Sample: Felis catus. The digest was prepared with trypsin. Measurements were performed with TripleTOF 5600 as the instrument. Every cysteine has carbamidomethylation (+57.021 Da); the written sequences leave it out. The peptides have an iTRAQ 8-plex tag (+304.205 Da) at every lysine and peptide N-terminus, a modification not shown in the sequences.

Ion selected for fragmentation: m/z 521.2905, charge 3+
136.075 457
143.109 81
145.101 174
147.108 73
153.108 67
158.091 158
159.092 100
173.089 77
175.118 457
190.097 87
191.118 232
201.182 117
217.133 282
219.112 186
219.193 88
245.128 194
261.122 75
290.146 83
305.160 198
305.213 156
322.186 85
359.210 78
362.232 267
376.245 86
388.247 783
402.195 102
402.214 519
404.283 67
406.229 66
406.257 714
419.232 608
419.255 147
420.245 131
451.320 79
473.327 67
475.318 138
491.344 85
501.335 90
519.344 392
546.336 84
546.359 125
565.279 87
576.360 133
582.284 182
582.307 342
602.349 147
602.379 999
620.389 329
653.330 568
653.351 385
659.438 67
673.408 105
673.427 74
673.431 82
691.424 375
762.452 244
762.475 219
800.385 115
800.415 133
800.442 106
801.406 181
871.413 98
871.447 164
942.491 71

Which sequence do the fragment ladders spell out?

In neutral form, the 3+ precursor at m/z 521.2905 has a mass of 1560.850 Da.

y ions: C-terminus first, starting mass water plus a proton (19.018):
y1 175.118: +156.100 = R
y2 322.186: +147.068 = F
y3 419.232: +97.046 = P
y4 582.307: +163.075 = Y
y5 653.351: +71.044 = A
y6 800.415: +147.064 = F
y7 871.447: +71.032 = A
y8 942.491: +71.044 = A
What is left from the last y ion to MH+: 619.37 = a gap of unknown composition

With a proton (1.007) as the starting point, the b ladder from the N-terminus reads:
b1 406.257: +405.250 = T with the terminal +304.21
b2 519.344: +113.087 = L/I
b3 620.389: +101.045 = T
b4 691.424: +71.035 = A
b5 762.475: +71.051 = A

TITAAFAYPFR matches; calculated mass 1560.861 Da. The steps do not tell L from I, so the letters chosen there are not shown by the ladders.

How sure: 99%
Ions assigned:
602.379 b(3)-H2O
406.257 b(1)
419.232 y(3)
402.214 y(3)-NH3
175.118 y(1)
136.075 Y immonium
519.344 b(2)
653.351 y(5)
691.424 b(4)
582.307 y(4)
620.389 b(3)
217.133 internal PF-CO
191.118 internal AF-CO
762.475 b(5)
305.160 y(2)-NH3
245.128 internal PF
219.112 internal AF
871.447 y(7)
158.091 y(1)-NH3
305.213 intact tag
800.415 y(6)
501.335 b(2)-H2O
565.279 y(4)-NH3
322.186 y(2)
491.344 a(2)
261.122 internal YP
673.427 b(4)-H2O
942.491 y(8)